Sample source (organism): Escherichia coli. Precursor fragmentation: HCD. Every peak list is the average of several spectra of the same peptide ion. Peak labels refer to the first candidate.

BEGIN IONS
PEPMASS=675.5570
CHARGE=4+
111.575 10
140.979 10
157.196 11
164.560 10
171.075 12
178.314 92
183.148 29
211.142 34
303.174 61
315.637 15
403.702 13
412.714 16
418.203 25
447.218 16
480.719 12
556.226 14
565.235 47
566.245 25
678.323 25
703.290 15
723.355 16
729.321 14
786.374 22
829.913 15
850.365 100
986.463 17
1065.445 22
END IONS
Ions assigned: 303.17 y2 +QR; 418.20 y3 +D; 565.24 y4 +M[Oxidation]; 678.32 y5 +I; 850.37 y7 +GD; 1065.45 y9 +SQ; 211.14 b2 +LP; 986.46 b11; 786.37 y7-CH4SO; 480.72 y8-H2O^2; 723.36 b8-H2O; 183.15 a2; 566.25 y4 iso1
Suggested sequence: LPPASSSTTSGASNTSSTSQGDIM[Oxidation]DQR (confidence 90%)
Monoisotopic mass: 2698.1988 Da | Share of listed intensity explained: 62% | Bonds covered: 8 of 26 | Species: Escherichia coli | Residues the ladder does not order: L1-P2, P3-G11, A12-T18, S19-Q20, G21-D22, Q26-R27